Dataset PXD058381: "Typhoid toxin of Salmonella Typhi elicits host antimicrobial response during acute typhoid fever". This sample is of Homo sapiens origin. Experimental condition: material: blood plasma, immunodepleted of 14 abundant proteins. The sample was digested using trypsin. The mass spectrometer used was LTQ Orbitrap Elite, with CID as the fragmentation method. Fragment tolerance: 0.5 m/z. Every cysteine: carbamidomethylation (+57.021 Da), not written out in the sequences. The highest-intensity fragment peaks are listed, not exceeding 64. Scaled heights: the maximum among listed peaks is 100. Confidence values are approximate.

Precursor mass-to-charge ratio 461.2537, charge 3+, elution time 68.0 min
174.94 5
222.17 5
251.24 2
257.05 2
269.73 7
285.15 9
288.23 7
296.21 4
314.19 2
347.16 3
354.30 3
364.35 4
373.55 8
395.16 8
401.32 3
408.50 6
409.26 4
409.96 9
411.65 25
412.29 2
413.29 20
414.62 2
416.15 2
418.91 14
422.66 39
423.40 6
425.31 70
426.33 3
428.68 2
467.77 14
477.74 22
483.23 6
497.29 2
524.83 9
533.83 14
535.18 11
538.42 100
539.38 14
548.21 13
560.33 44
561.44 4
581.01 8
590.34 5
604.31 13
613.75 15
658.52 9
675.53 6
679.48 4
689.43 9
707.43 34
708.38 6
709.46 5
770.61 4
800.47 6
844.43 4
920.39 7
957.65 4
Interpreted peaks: y2 +LR = 288.23 | y3 +H = 425.31 | y4 +L = 538.42 | y4 2+ = 269.73 | y5 +H = 675.53 | y6 2+ +F = 411.65 | y9 3+ +FRE = 418.91 | b4 = 560.33 | b5 +F = 707.43 | b5 2+ = 354.30 | b6 +H = 844.43 | b6 2+ = 422.66 | b7 +L = 957.65 | b8 2+ +H = 548.21 | b9 2+ +L = 604.31 | b3-H2O = 413.29 | b5-H2O = 689.43 | y3 isotope = 426.33 | y4 isotope = 539.38 | b4 isotope = 561.44 | b5 isotope = 708.38
Best hit: (+27.99)-VFREFHLHLR
Confidence: 90%
Modifications: formylation on the N-terminus
Error: -1.6 ppm
Matched intensity: 66%
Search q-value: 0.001
Neutral mass: 1380.739 Da
Stretches of unproven order: F2-E4